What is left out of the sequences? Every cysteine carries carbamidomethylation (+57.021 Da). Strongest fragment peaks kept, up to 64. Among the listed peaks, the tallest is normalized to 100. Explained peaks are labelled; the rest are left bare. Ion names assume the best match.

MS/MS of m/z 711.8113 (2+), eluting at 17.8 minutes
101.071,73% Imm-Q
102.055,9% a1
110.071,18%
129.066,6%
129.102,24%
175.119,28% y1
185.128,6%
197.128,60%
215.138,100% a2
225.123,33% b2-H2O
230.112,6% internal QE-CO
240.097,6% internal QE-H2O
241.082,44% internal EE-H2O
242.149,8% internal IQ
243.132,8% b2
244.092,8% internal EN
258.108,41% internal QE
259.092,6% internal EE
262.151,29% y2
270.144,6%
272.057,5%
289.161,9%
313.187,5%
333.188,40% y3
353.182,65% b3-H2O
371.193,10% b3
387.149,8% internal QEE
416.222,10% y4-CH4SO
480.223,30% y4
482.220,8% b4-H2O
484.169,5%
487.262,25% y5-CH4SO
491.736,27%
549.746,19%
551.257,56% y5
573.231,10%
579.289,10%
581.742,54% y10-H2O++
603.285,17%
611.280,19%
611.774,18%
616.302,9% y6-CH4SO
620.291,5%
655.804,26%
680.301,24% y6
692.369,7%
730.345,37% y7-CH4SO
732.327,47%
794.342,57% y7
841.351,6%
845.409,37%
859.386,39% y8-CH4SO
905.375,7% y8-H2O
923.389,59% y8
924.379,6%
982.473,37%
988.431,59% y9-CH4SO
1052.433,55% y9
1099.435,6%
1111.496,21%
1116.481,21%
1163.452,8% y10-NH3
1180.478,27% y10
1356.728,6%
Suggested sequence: EIQEENEAM(ox)ASR
Est. probability: 99%
Modifications: oxidation on M9
Calculated mass: 1421.6093 Da
Share of listed intensity explained: 69%
Bond coverage: 10 of 11
Residues the ladder does not order: E1-I2
Probable second peptide in the scan: IAQEHIENAENR [z=2] - b2 at 185.13; y2 at 289.16; b3 at 313.19; b5 at 579.29; y5 at 603.29; b6 at 692.37; y6 at 732.33; y7 at 845.41; y8 at 982.47

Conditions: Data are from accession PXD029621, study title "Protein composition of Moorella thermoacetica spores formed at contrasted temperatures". The sample was taken from Moorella thermoacetica ATCC 39073. Experimental condition: strain: ATCC 39073; material: spores; treatment: sporulation at 55 °C; medium: meat liver agar; extract: total spore protein extract. Enzyme: trypsin. Instrument and fragmentation method: Exactive Plus, HCD.